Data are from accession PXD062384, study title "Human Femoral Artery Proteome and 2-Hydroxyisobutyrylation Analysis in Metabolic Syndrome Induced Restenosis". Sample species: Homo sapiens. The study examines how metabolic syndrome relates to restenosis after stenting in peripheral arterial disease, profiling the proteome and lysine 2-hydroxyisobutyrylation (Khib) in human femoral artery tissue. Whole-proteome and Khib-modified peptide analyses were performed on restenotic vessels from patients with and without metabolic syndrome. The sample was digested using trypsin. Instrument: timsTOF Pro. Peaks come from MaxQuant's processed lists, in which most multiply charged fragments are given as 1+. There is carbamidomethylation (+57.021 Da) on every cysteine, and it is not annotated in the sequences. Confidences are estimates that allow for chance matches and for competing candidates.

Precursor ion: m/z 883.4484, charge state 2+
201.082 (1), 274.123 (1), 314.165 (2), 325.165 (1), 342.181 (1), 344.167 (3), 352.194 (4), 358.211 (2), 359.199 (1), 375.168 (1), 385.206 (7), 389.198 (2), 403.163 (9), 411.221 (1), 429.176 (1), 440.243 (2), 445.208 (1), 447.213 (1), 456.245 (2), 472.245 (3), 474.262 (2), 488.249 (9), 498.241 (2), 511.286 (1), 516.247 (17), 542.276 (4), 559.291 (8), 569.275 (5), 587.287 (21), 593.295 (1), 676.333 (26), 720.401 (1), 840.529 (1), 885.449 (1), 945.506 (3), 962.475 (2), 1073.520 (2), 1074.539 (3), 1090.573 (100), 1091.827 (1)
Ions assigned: none
Peptide candidates: no reliable match